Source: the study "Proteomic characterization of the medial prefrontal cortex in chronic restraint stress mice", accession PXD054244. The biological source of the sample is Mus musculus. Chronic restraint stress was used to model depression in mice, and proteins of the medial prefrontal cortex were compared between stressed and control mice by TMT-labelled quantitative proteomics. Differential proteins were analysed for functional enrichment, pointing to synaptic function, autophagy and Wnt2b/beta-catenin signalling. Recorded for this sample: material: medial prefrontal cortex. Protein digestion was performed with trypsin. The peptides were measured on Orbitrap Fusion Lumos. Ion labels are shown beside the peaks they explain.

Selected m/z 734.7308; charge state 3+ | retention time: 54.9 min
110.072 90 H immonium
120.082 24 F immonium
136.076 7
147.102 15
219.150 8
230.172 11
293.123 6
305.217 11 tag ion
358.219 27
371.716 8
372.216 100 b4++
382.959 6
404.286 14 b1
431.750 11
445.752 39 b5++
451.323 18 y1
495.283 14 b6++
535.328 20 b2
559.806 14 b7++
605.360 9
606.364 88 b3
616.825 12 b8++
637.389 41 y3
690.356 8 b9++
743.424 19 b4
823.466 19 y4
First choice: [TMTpro]-VMAHFVENFWGEK[TMTpro] - confident
Mods: a TMTpro tag on the N-terminus and a TMTpro tag on K13; Chemical formula: C91[13C]14H154N20[15N]4O25S; Theoretical neutral mass: 2201.1589 Da; Error: +5.3 ppm; Backbone bonds with an ion: 11 of 12; Protein match: F-BAR domain only protein 2 (Fcho2, Q3UQN2); Position in protein: 2-14; Taxon: Mus musculus